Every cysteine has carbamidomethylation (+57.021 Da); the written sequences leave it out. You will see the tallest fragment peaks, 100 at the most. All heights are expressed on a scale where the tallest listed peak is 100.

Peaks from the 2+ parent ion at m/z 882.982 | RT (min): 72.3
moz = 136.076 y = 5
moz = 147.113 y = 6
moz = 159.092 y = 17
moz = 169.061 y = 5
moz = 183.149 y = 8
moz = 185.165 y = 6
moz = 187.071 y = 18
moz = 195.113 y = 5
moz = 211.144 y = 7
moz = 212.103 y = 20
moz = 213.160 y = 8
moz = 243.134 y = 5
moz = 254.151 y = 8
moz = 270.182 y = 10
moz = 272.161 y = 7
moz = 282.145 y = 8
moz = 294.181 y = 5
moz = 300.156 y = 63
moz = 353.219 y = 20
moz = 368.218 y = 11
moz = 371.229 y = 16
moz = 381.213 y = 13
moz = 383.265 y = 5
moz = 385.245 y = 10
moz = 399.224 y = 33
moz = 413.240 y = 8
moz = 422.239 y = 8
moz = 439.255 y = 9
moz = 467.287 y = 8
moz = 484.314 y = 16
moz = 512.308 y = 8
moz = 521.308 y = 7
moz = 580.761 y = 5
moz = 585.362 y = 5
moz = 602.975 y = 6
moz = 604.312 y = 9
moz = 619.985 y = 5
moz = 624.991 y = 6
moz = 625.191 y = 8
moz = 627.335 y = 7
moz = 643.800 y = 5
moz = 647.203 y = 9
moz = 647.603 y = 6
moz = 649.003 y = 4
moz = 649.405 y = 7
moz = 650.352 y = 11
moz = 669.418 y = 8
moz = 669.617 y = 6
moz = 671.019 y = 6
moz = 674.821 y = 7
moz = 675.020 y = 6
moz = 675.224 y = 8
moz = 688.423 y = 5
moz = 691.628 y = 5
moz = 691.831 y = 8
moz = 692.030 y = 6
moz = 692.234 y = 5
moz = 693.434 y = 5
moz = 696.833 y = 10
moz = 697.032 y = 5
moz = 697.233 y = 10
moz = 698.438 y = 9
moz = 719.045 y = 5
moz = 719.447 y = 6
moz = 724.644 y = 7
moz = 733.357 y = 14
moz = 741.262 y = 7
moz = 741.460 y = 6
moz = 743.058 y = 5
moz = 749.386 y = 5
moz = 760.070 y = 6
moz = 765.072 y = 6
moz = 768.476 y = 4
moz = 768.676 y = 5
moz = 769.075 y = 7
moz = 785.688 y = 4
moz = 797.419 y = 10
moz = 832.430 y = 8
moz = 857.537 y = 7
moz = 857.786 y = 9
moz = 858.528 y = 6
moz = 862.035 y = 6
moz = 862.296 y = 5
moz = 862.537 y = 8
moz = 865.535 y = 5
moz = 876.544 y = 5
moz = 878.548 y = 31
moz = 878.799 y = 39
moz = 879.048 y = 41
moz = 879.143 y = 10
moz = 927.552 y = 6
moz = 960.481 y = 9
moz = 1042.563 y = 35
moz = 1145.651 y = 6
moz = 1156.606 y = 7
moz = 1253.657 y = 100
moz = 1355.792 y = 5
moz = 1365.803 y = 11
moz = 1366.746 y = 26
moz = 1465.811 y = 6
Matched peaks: 136.076 is imm Y | 147.113 is y1 | 169.061 is b2-H2O | 187.071 is b2 | 270.182 is int. GLV | 272.161 is a3 | 282.145 is b3-H2O | 294.181 is y2 | 300.156 is b3 | 371.229 is a4 | 381.213 is b4-H2O | 383.265 is int. GLVL | 399.224 is b4 | 422.239 is int. LPNP | 439.255 is int. PLVE | 484.314 is a5 | 512.308 is b5 | 521.308 is int. PNPLV | 604.312 is y4 | 627.335 is y10 2+ | 650.352 is int. PNPLVE | 733.357 is y5 | 749.386 is int. PLVEFY | 832.430 is y6 | 1042.563 is y8 | 1156.606 is y9 | 1253.657 is y10 | 1366.746 is y11 | 1465.811 is y12
Match: EGLVLPNPLVEFYFK 99%
PTMs: none | Calculated mass: 1763.9498 Da | Matched intensity: 44% | Bonds covered: 11 of 14 | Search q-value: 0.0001 | Protein match: Phosphoribosylaminoimidazole-succinocarboxamide synthase (purC, P73471) | Position in protein: 122-136 | Stretches of unproven order: E1-G2, P8-L9, F12-Y13

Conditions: The analysed material came from Synechocystis sp. PCC 6803 substr. GT-I. The sample: strain: PCC 6803 substrain GT-I; material: cells; medium: BG-11; setting: turbidostat photobioreactor, artificial day-night light regime, 7% CO2. Digestion of the proteins employed trypsin. Run on Q Exactive HF, fragmented with HCD.